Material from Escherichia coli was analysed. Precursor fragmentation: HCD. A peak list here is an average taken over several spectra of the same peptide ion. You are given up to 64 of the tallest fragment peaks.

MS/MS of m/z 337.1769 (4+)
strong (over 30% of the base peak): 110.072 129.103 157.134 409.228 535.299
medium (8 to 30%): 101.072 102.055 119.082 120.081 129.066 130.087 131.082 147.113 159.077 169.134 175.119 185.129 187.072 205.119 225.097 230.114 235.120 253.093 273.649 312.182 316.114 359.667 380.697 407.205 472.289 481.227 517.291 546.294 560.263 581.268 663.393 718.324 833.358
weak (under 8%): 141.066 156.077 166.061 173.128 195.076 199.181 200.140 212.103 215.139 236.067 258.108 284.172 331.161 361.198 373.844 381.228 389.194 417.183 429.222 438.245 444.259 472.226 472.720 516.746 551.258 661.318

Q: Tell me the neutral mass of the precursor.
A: 1344.678 Da, i.e. (m/z − 1.00728) × 4.

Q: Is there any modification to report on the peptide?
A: No, none.

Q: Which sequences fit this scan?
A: IISAKDHGDSFR
Probability correct: 99%

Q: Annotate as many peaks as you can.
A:
m/z 175.12: y1
m/z 581.27: y5
m/z 718.32: y6
m/z 359.67: y6^2
m/z 833.36: y7
m/z 417.18: y7^2
m/z 481.23: y8^2
m/z 516.75: y9^2
m/z 560.26: y10^2
m/z 373.84: y10^3
m/z 472.23: y8-H2O^2
m/z 472.72: y8-NH3^2
m/z 551.26: y10-H2O^2
m/z 199.18: a2
m/z 110.07: imm. H
m/z 120.08: imm. F

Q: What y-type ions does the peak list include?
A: y1, y5, y6, y7, y8, y9 and y10.

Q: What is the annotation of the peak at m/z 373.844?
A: Ion: y10^3. m/z: 373.844. Corresponds to the last 10 residues (SAKDHGDSFR), charge 3+.

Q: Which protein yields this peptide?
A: Glutamate/aspartate import solute-binding protein (gltI, P37902), residues 181 to 192.